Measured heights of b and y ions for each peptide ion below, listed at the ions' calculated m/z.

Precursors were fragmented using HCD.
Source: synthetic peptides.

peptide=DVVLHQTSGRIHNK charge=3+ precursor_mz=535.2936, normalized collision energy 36
147.113|0.080 = y1,
215.103|1.000 = b2,
261.156|0.230 = y2,
314.171|0.340 = b3,
398.215|0.100 = y3,
427.255|0.020 = b4,
456.754|0.020 = y8^2+,
520.783|0.230 = y9^2+,
547.291|0.040 = b10^2+,
564.314|0.020 = b5,
589.313|0.800 = y10^2+,
603.833|0.040 = b11^2+,
645.855|0.310 = y11^2+,
672.363|0.040 = b12^2+,
692.373|0.020 = b6,
695.389|0.320 = y12^2+,
724.421|0.070 = y6,
811.453|0.180 = y7,
912.501|0.660 = y8,
1040.560|0.510 = y9,
1177.619|0.020 = y10

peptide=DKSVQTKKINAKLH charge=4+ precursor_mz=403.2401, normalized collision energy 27
156.077|0.333 = y1,
244.129|0.100 = b2,
269.161|0.100 = y2,
331.161|0.067 = b3,
394.244|0.167 = y10^3+,
397.256|0.067 = y3,
412.261|0.133 = y7^2+,
427.266|0.133 = y11^3+,
430.230|0.100 = b4,
447.933|0.067 = b12^3+,
456.277|1.000 = y12^3+,
468.293|0.100 = y4,
476.309|0.100 = y8^2+,
485.628|0.067 = b13^3+,
498.975|0.100 = y13^3+,
526.832|0.300 = y9^2+,
590.862|0.200 = y10^2+,
695.420|0.067 = y6

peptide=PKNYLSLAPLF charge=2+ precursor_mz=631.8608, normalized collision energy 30
166.086|0.240 = y1,
226.155|0.080 = b2,
279.170|0.160 = y2,
340.198|0.030 = b3,
376.223|1.000 = y3,
444.253|0.050 = b8^2+,
447.260|0.160 = y4,
492.779|0.120 = b9^2+,
503.261|0.060 = b4,
549.321|0.020 = b10^2+,
616.345|0.140 = b5,
703.377|0.070 = b6,
816.461|0.110 = b7,
887.499|0.690 = b8,
984.551|0.050 = b9,
1097.635|0.080 = b10

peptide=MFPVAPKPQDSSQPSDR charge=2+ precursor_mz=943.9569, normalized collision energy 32
175.119|0.250 = y1,
279.116|0.320 = b2,
376.169|0.200 = b3,
377.178|0.100 = y3,
474.231|0.170 = y4,
475.237|0.120 = b4,
546.274|0.160 = b5,
558.749|0.240 = y10^2+,
602.289|0.010 = y5,
622.797|0.110 = y11^2+,
671.323|0.390 = y12^2+,
689.321|0.030 = y6,
706.842|0.310 = y13^2+,
707.345|0.280 = b13^2+,
776.353|0.370 = y7,
804.902|1.000 = y15^2+,
878.437|0.130 = y16^2+,
891.380|0.080 = y8,
1019.439|0.030 = y9,
1111.560|0.040 = b10,
1116.492|0.860 = y10,
1244.587|0.080 = y11,
1341.639|0.980 = y12,
1412.676|0.220 = y13,
1413.683|0.180 = b13,
1511.745|0.060 = y14,
1608.798|0.100 = y15,
1712.795|0.020 = b16

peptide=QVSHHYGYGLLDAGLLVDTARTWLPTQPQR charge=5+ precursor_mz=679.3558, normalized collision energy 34
175.119|0.160 = y1,
200.619|0.020 = y3^2+,
228.134|0.050 = b2,
303.178|0.020 = y2,
363.698|0.230 = y6^2+,
400.230|0.320 = y3,
420.240|0.010 = y7^2+,
452.225|0.010 = b4,
457.554|0.010 = b12^3+,
515.230|0.190 = b9^2+,
528.289|0.140 = y4,
571.773|0.300 = b10^2+,
589.284|0.050 = b5,
628.315|0.140 = b11^2+,
629.337|0.190 = y5,
641.854|0.030 = y10^2+,
685.828|0.390 = b12^2+,
704.357|0.030 = b20^3+,
721.347|0.210 = b13^2+,
726.389|0.830 = y6,
727.897|0.500 = y12^2+,
749.857|0.870 = b14^2+,
752.347|0.040 = b6,
785.410|0.990 = y13^2+,
806.399|0.250 = b15^2+,
809.369|0.030 = b7,
834.944|1.000 = y14^2+,
839.473|0.050 = y7,
862.941|0.040 = b16^2+,
891.487|0.390 = y15^2+,
912.476|0.010 = b17^2+,
948.029|0.020 = y16^2+,
972.432|0.030 = b8,
976.539|0.060 = y17^2+,
1025.553|0.040 = y8,
1029.454|0.060 = b9,
1142.538|0.070 = b10,
1255.622|0.030 = b11,
1498.707|0.020 = b14

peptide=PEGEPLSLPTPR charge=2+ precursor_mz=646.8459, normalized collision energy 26
227.103|0.230 = b2,
272.172|0.030 = y2,
284.124|0.080 = b3,
413.167|0.600 = b4,
440.766|0.050 = y8^2+,
470.272|0.170 = y4,
510.219|0.020 = b5,
583.356|0.060 = y5,
623.304|0.040 = b6,
670.388|0.110 = y6,
710.336|0.030 = b7,
783.472|0.040 = y7,
823.420|0.050 = b8,
880.525|1.000 = y8,
1009.568|0.030 = y9,
1021.520|0.010 = b10,
1066.589|0.310 = y10,
1195.632|0.080 = y11

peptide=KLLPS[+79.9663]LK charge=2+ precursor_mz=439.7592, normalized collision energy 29
147.113|1.000 = y1,
242.186|0.360 = b2,
260.197|0.640 = y2,
355.270|0.680 = b3,
427.195|0.120 = y3,
524.248|0.320 = y4,
637.332|0.440 = y5,
750.416|0.240 = y6

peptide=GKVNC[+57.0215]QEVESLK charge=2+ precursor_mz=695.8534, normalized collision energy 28
147.113|0.410 = y1,
186.124|1.000 = b2,
260.197|0.170 = y2,
285.192|0.500 = b3,
347.229|0.470 = y3,
399.235|0.130 = b4,
408.687|0.020 = b7^2+,
476.271|0.300 = y4,
496.740|0.050 = y8^2+,
522.743|0.060 = b9^2+,
553.761|0.060 = y9^2+,
559.266|0.090 = b5,
566.259|0.080 = b10^2+,
575.340|0.220 = y5,
603.295|0.120 = y10^2+,
667.343|0.200 = y11^2+,
704.383|0.190 = y6,
816.367|0.120 = b7,
832.441|0.200 = y7,
915.435|0.130 = b8,
992.472|0.360 = y8,
1044.478|0.210 = b9,
1106.515|0.970 = y9,
1131.510|0.160 = b10,
1205.583|0.660 = y10,
1244.594|0.180 = b11

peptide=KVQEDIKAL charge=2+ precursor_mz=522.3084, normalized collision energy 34
132.102|0.407 = y1,
203.139|0.778 = y2,
228.171|0.185 = b2,
331.234|0.556 = y3,
356.229|0.148 = b3,
444.318|0.296 = y4,
456.761|0.889 = b8^2+,
485.272|0.111 = b4,
559.345|0.074 = y5,
600.299|0.741 = b5,
688.388|0.111 = y6,
713.383|1.000 = b6,
816.446|0.222 = y7,
841.478|0.333 = b7,
915.515|0.148 = y8

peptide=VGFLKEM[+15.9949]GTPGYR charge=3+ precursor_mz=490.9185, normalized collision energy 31
157.097|0.170 = b2,
175.119|0.080 = y1,
246.632|0.170 = y4^2+,
304.166|0.070 = b3,
338.182|0.020 = y2,
395.204|0.110 = y3,
492.257|1.000 = y4,
527.753|0.290 = y9^2+,
567.287|0.030 = b11^2+,
584.295|0.210 = y10^2+,
593.304|0.040 = y5,
648.818|0.030 = b12^2+,
650.326|0.180 = y6,
657.829|0.140 = y11^2+,
686.340|0.590 = y12^2+,
797.361|0.110 = y7,
878.444|0.020 = b8,
926.404|0.220 = y8,
1054.499|0.070 = y9

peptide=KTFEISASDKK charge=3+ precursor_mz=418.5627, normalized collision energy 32
138.108|0.049 = y2^2+,
147.113|0.148 = y1,
230.150|0.086 = b2,
239.137|0.062 = y4^2+,
253.634|0.025 = b4^2+,
274.656|0.074 = y5^2+,
275.208|0.741 = y2,
318.172|0.099 = y6^2+,
353.692|0.025 = b6^2+,
377.218|0.148 = b3,
390.235|0.160 = y3,
477.267|0.741 = y4,
490.240|0.074 = b9^2+,
506.261|0.790 = b4,
548.304|0.617 = y5,
563.293|0.012 = y10^2+,
619.345|0.234 = b5,
635.336|1.000 = y6,
706.377|0.049 = b6,
748.420|0.123 = y7,
877.463|0.074 = y8,
979.473|0.012 = b9

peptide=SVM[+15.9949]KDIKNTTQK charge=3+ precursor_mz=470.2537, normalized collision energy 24
147.113|0.030 = y1,
187.108|0.070 = b2,
334.143|0.030 = b3,
360.206|0.050 = y6^2+,
409.726|0.030 = b7^2+,
416.748|1.000 = y7^2+,
462.238|0.020 = b4,
477.267|0.030 = y4,
538.309|0.040 = y9^2+,
567.795|0.020 = b10^2+,
577.265|0.470 = b5,
591.310|0.170 = y5,
611.827|0.420 = y10^2+,
631.824|0.030 = b11^2+,
661.361|0.020 = y11^2+,
690.349|0.040 = b6,
719.405|0.030 = y6

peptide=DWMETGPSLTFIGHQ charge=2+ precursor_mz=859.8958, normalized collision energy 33
147.076|0.270 = y1,
284.135|0.180 = y2,
302.114|1.000 = b2,
341.157|0.290 = y3,
433.154|0.120 = b3,
454.241|0.210 = y4,
500.267|0.040 = y9^2+,
562.197|0.060 = b4,
601.309|0.180 = y5,
663.244|0.020 = b5,
702.357|0.220 = y6,
815.441|0.070 = y7,
902.473|0.050 = y8,
999.526|0.230 = y9,
1056.547|0.270 = y10,
1157.595|0.210 = y11,
1286.638|0.080 = y12,
1417.678|0.030 = y13